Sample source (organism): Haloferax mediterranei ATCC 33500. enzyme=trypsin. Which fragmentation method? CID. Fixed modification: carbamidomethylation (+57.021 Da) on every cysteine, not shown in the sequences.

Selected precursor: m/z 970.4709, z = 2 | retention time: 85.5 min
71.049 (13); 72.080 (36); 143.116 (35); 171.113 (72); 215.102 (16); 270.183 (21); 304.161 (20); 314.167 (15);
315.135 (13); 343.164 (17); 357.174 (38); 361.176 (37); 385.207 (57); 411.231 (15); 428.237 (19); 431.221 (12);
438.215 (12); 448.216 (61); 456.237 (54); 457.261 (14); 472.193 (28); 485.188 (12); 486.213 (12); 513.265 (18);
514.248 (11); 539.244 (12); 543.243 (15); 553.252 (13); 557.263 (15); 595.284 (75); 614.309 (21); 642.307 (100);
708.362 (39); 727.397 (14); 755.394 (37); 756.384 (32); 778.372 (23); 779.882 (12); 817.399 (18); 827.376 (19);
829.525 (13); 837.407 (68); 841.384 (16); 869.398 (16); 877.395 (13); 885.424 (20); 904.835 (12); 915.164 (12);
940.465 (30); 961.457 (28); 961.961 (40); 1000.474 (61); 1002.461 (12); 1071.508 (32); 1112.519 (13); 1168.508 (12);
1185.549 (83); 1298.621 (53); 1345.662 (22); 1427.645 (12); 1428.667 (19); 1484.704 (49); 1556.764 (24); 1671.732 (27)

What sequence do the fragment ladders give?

The precursor ion at m/z 970.4709 carries charge 2+, so its neutral mass is 1938.927 Da.

y series from the C-terminal end, starting value H2O + H+ (19.018):
y2 304.161: +285.143 = a gap that may be E + R, or V + W (this step gives no order)
y3 361.176: +57.015 = G
y4 448.216: +87.040 = S
y5 595.284: +147.068 = F
y6 708.362: +113.078 = L/I
y7 837.407: +129.045 = E
y8 1000.474: +163.067 = Y
y9 1071.508: +71.034 = A
y10 1185.549: +114.041 = N
y11 1298.621: +113.072 = L/I
y ion 1484.704: +186.083 = a gap that may be W, or A + D, or E + G, or S + V (this step gives no order)
The whole peptide (MH+) lies 455.23 above the last y ion, matching an unread stretch

b fragments, read from the N-terminus, starting with one proton (1.007):
b2 171.113: +170.106 = a gap that may be A + V, or G + L/I (this step gives no order)
b3 270.183: +99.070 = V
b4 385.207: +115.024 = D
b5 456.237: +71.030 = A
b6 513.265: +57.028 = G
b7 642.307: +129.042 = E
b8 755.394: +113.087 = L/I
b10 940.465: +185.071 = a gap that may be A + N, or G + Q (this step gives no order)
b ion 1345.662: +405.197 = an unread stretch

From these steps alone: <170.106>VDAGELNAYELFSG<285.143>. Each L may be isoleucine.

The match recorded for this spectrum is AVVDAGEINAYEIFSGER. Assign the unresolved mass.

Gap 170.106 -> AV (170.106)
Gap 285.143 -> ER (285.144)
Total: 1938.932 Da calculated, 1938.927 Da from the precursor.

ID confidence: 99%
Interpreted peaks:
304.161: y2
361.176: y3
448.216: y4
595.284: y5
708.362: y6
837.407: y7
1000.474: y8
1071.508: y9
1185.549: y10
1298.621: y11
1484.704: y13
778.372: y14^2
885.424: y16^2
171.113: b2
270.183: b3
385.207: b4
456.237: b5
513.265: b6
642.307: b7
755.394: b8
940.465: b10
1345.662: b13
1168.508: y10-NH3
827.376: y15-NH3^2
143.116: a2
614.309: a7
727.397: a8
961.457: parent-H2O^2
961.961: parent-NH3^2
215.102: VD internal
357.174: EIN internal
72.080: imm(V)